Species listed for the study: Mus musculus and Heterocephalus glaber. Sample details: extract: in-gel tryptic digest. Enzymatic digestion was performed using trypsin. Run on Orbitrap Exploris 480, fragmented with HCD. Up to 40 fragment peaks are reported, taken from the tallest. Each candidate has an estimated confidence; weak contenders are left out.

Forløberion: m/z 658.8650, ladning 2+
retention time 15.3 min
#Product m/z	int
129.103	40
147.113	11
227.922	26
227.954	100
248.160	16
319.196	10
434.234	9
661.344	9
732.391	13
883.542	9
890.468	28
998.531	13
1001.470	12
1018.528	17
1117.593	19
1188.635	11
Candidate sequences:
1. KAVQSAAAAAEATK	0.99
Calculated monoisotopic mass: 1315.7096 Da; Intensity explained: 58%; Backbone bonds with an ion: 9 of 13; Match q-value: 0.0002; Order not fixed by the main ion series: S5-A6, A8-E11
Labelled peaks: 147.113: y1+; 248.160: y2+; 319.196: y3+; 661.344: y7+; 732.391: y8+; 890.468: y10+; 1018.528: y11+; 1117.593: y12+; 1188.635: y13+; 998.531: b11+; 129.103: y1-H2O+; 1001.470: y11-NH3+